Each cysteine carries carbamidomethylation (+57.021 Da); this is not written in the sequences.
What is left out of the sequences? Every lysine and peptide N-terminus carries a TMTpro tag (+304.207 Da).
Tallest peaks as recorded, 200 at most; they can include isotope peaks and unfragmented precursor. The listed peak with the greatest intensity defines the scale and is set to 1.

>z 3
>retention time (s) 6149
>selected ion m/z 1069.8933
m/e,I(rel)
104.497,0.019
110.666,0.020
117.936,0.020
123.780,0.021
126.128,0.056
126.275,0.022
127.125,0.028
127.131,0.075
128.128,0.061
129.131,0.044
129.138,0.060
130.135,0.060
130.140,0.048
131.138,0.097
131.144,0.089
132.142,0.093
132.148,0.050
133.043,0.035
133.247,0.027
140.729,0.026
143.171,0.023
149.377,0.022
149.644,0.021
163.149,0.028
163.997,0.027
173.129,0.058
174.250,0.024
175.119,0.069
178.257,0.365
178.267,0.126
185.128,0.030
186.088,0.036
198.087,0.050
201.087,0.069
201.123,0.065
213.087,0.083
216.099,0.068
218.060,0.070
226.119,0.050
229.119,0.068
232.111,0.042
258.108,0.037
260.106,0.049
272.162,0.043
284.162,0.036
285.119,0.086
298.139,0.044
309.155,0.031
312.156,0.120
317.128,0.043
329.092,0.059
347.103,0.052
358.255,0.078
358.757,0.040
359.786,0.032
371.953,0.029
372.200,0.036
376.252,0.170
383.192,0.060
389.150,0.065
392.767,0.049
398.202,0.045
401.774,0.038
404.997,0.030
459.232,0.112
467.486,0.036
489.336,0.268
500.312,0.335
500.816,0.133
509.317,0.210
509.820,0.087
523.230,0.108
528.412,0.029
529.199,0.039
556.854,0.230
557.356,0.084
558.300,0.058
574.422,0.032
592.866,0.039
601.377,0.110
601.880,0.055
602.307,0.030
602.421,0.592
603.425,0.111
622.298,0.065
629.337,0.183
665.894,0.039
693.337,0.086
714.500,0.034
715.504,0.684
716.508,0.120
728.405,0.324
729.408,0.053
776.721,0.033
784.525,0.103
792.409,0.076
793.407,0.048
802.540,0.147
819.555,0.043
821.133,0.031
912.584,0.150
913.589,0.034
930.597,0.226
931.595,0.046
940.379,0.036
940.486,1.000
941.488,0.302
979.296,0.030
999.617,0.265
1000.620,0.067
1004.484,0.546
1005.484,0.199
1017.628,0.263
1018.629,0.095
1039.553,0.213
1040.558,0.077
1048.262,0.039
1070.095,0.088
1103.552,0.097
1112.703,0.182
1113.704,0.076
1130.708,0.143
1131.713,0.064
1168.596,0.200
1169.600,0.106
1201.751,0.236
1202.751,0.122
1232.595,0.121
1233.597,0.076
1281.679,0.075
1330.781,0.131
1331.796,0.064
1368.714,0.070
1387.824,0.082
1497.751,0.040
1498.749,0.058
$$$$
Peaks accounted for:
mz,ion
175.119,y1 +R
523.230,y4 +SNM(+15.99)
622.298,y5 +V
693.337,y6 +A
792.409,y7 +V
1004.484,y9 +PD
1103.552,y10 +V
1232.595,y11 +E
376.252,b1 +A
489.336,b2 +L
602.421,b3 +L
715.504,b4 +L
802.540,b5 +S
930.597,b6 +Q
1017.628,b7 +S
1130.708,b8 +L
1201.751,b9 +A
1330.781,b10 +E
1387.824,b11 +G
372.200,y3-CH4SO
459.232,y4-CH4SO
558.300,y5-CH4SO
629.337,y6-CH4SO
728.405,y7-CH4SO
940.486,y9-CH4SO
1039.553,y10-CH4SO
1168.596,y11-CH4SO
1281.679,y12-CH4SO
1368.714,y13-CH4SO
1497.751,y14-CH4SO
784.525,b5-H2O
912.584,b6-H2O
999.617,b7-H2O
1112.703,b8-H2O
574.422,a3
173.129,internal LS-CO
185.128,internal LA
198.087,internal SQ-H2O
201.087,internal AE
201.123,internal LS
213.087,internal PD
216.099,internal SQ
218.060,internal GC
229.119,internal VE
232.111,internal CV-CO
258.108,internal AEG
260.106,internal CV
272.162,internal SLA
312.156,internal VPD
317.128,internal GCV
329.092,internal EGC-H2O
347.103,internal EGC
383.192,internal PDVA
389.150,internal CVE
133.043,C(cam) immonium
126.128,reporter
127.125,reporter
127.131,reporter
128.128,reporter
129.131,reporter
129.138,reporter
130.135,reporter
130.140,reporter
131.138,reporter
131.144,reporter
132.142,reporter
132.148,reporter
603.425,b3 M+1
716.508,b4 M+1
729.408,y7-CH4SO M+1
793.407,y7 M+1
913.589,b6-H2O M+1
931.595,b6 M+1
941.488,y9-CH4SO M+1
1000.620,b7-H2O M+1
1005.484,y9 M+1
1018.629,b7 M+1
1040.558,y10-CH4SO M+1
1113.704,b8-H2O M+1
1131.713,b8 M+1
1169.600,y11-CH4SO M+1
1202.751,b9 M+1
1233.597,y11 M+1
1498.749,y14-CH4SO M+1
First choice: ALLLSQSLAEGCVESLEVPDVAVSNM(+15.99)R (firm, 99%)
PTMs: oxidation on M26
Error: +2.9 ppm
Bond coverage: 19 of 26
Source protein: Titin (Ttn, A2ASS6)
Precursor neutral mass: 3206.658 Da
Order not fixed by the main ion series: C12-L16, P19-D20, S24-M26

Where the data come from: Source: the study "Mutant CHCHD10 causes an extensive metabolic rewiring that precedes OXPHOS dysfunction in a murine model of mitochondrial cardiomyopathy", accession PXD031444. Organism of origin: Mus musculus. The sample: material: heart. The enzyme used for digestion was trypsin. Fragmentation: HCD; instrument: Orbitrap Fusion Lumos.